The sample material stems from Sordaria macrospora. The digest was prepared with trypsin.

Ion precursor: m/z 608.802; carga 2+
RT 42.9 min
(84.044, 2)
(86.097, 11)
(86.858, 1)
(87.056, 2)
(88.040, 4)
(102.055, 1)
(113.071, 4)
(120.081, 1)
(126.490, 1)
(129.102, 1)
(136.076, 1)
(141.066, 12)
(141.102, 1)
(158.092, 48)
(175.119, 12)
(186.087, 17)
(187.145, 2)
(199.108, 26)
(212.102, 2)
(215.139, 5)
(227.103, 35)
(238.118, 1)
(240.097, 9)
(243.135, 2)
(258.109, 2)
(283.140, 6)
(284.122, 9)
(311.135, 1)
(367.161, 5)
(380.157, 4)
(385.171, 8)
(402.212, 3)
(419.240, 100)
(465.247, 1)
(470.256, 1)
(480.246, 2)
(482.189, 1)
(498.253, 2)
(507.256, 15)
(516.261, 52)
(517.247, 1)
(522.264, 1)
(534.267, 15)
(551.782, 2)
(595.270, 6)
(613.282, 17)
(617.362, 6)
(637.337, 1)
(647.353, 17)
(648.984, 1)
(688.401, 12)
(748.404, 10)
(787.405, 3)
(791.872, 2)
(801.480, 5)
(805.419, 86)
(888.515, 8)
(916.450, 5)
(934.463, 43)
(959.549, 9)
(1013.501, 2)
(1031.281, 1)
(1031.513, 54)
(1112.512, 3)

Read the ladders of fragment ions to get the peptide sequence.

The precursor ion at m/z 608.802 carries charge 2+, so its neutral mass is 1215.589 Da.

The y series goes from the C-terminus, and its starting value is water plus a proton (19.018):
y1 175.119: +156.101 = R
y3 419.240: +244.121 = tentatively F + P, or L/I + M, order unknown
y4 534.267: +115.027 = D
y5 647.353: +113.086 = L/I
y6 748.404: +101.051 = T
y7 805.419: +57.015 = G
y8 934.463: +129.044 = E
y9 1031.513: +97.050 = P
Taking the last y ion from MH+ leaves 185.08 = tentatively A + N, or G + Q, order unknown

The b ladder begins at 1.007 (a proton) and is read from the N-terminus:
b2 186.087: +185.080 = tentatively A + N, or G + Q, order unknown
b3 283.140: +97.053 = P

The steps fix [185.080]PEGTLD[244.121]R, where a mass stands for residues that they leave open. L stands for leucine or isoleucine, which have the same mass.

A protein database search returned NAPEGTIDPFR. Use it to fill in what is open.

- NA: calculated 185.080, observed 185.080
- PF: calculated 244.121, observed 244.121
Peptide mass: 1215.588 Da (calculated).

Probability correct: 0.99
Interpreted peaks: y3 419.24, y7 805.42, y9 1031.51, y9(2+) 516.26, a2 158.09, y8 934.46, internal PE 227.10, internal PE-CO 199.11, internal PEGTID 613.28, b2 186.09, y5 647.35, y4 534.27, y9-H2O(2+) 507.26, y1 175.12, L/I immonium 86.10, y6 748.40, internal PEG 284.12, internal PEGT 385.17, b3 283.14, y8-H2O 916.45, internal TI 215.14, D immonium 88.04, y7-H2O 787.41, y3-NH3 402.21, y9-H2O 1013.50, internal PEGTI 498.25, E-H2O immonium 84.04, a1 87.06, y10(2+) 551.78, internal TI-CO 187.15, E immonium 102.06, F immonium 120.08
Further peaks fit a co-eluting peptide: EQASLATELVR, charge 2, m/z 608.83; its peaks: b2 258.11, y5 617.36, y6 688.40, y7 801.48, y8 888.52, y9 959.55